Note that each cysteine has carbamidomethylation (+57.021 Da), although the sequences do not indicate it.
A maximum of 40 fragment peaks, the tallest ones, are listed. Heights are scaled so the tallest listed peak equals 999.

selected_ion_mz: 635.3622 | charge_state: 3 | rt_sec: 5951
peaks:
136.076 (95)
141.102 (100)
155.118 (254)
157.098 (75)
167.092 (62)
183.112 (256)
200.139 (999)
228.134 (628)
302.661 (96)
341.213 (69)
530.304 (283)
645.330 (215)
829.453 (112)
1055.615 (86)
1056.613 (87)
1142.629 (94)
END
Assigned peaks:
internal GV 157.098
a2+ 200.139
b2+ 228.134
y4+ 530.304
y5+ 645.330
y7+ 829.453
y9+ 1055.615
y9+ iso1 1056.613
ID: NIGVALGHSLLALDNLQR
Estimated confidence: 90%
Modifications: none
Elemental formula: C83H142N26O25
Calculated monoisotopic mass: 1903.0639 Da
Error: +0.4 ppm
Backbone bonds with an ion: 5 of 17
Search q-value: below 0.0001
Neutral mass: 1903.065 Da
Residues whose order the peaks leave open: N1-I2, G3-S9, A12-L13, N15-R18

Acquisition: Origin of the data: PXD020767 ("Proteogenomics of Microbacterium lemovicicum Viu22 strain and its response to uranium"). Sample origin: Microbacterium sp. LEw-1055. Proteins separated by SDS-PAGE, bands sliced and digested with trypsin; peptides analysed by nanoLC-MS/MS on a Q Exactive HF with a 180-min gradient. Conditions of this sample: strain: Viu22. Protein cleavage by trypsin. Spectra from Q Exactive HF.